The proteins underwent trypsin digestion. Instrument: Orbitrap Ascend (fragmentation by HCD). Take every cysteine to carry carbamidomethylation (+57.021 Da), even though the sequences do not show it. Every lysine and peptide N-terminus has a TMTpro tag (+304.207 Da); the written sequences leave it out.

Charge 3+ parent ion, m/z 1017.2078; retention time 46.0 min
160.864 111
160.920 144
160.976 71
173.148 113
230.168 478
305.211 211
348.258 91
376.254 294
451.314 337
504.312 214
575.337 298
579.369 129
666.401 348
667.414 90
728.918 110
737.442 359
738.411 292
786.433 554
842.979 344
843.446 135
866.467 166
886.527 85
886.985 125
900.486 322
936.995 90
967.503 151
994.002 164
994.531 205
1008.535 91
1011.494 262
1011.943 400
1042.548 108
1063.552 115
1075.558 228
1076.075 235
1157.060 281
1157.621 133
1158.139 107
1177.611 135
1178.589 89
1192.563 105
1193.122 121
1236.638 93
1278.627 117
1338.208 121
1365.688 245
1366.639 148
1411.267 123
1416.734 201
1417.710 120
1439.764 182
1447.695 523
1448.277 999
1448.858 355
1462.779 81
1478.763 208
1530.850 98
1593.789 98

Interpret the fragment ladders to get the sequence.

The 3+ precursor ion, m/z 1017.2078, has neutral mass 3048.602 Da.

y ions read from the C-terminal end; the starting point is water plus a proton (19.018):
y1 451.314: +432.296 = K(+304.21)
y2 579.369: +128.055 = Q
y3 666.401: +87.032 = S
y4 737.442: +71.041 = A
y5 900.486: +163.044 = Y
y6 1063.552: +163.066 = Y
y7 1177.611: +114.059 = N
y9 1365.688: +188.077 = maybe G + M, or S + T; order not shown
y10 1478.763: +113.075 = L/I
y11 1593.789: +115.026 = D
Delta (MH+ - last y): 1455.82 = unidentified residues

b series, read from the N-terminus, starting from a proton (1.007):
b1 376.254: +375.247 = A with the terminal +304.21
b2 504.312: +128.058 = Q
b3 575.337: +71.025 = A
b4 738.411: +163.074 = Y
b5 866.467: +128.056 = Q
b6 967.503: +101.036 = T

Given the precursor mass, the b ion at 967.503 and the y ion at 1593.789 break bonds that are 489.32 apart: maybe G + K(+304.21); order not shown

Sequence with mass gaps: AQAYQT[489.32]DL[188.077]NYYASQK. I and L are not distinguished.

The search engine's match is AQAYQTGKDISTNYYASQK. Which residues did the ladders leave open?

The gap of 489.32 is GK(tmtpro), calculated 489.324.
The gap of 188.077 is ST, calculated 188.080.
Peptide mass: 3048.634 Da (calculated).

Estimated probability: 99%
Labelled peaks:
- tag ion, 305.21
- a1, 348.26
- b1, 376.25
- y1, 451.31
- b2, 504.31
- b3, 575.34
- y2, 579.37
- y3, 666.40
- b8^2, 728.92
- y4, 737.44
- b4, 738.41
- b9^2, 786.43
- b10^2, 842.98
- b5, 866.47
- y5, 900.49
- b12^2, 937.00
- b6, 967.50
- y6, 1063.55
- b14^2, 1075.56
- y7, 1177.61
- y9, 1365.69
- y10, 1478.76
- y11, 1593.79